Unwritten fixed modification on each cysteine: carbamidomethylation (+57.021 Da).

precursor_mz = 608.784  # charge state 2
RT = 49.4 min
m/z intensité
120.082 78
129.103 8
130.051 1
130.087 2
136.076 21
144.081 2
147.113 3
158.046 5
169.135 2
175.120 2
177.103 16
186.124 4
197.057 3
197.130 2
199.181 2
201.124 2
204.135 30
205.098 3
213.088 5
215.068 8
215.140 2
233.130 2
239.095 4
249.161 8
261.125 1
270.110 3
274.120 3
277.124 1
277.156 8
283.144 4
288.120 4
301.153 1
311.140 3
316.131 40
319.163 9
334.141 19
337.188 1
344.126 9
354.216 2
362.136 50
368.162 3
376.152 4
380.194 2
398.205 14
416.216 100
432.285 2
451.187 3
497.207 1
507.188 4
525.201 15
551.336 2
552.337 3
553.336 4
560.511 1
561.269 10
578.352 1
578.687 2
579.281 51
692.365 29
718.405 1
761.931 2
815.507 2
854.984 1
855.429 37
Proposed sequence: [Acetyl]-DGFYLYPDGK, probability 99%
Mods: acetylation on the N-terminus; Precursor neutral mass: 1215.553 Da; Stretches of unproven order: none
Fragment matches:
imm. F 120.082
y1-H2O 129.103
a1 130.051
y1-NH3 130.087
imm. Y 136.076
y1 147.113
b1 158.046
internal GF-CO 177.103
y2-H2O 186.124
b2-H2O 197.057
y2 204.135
internal GF 205.098
internal PD 213.088
b2 215.068
internal YP-CO 233.130
internal YL-CO 249.161
internal YP 261.125
internal PDG 270.110
internal YL 277.156
internal FY-CO 283.144
y3-H2O 301.153
internal FY 311.140
y3 319.163
a3 334.141
b3-H2O 344.126
b3 362.136
internal GFY 368.162
internal YPD 376.152
y4-H2O 398.205
y4 416.216
a4 497.207
b4-H2O 507.188
b4 525.201
y5-H2O 561.269
y5 579.281
y6 692.365
y7 855.429

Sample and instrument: Sample from Homo sapiens. Enzyme used for proteolysis: trypsin. Ion dissociation was performed by HCD.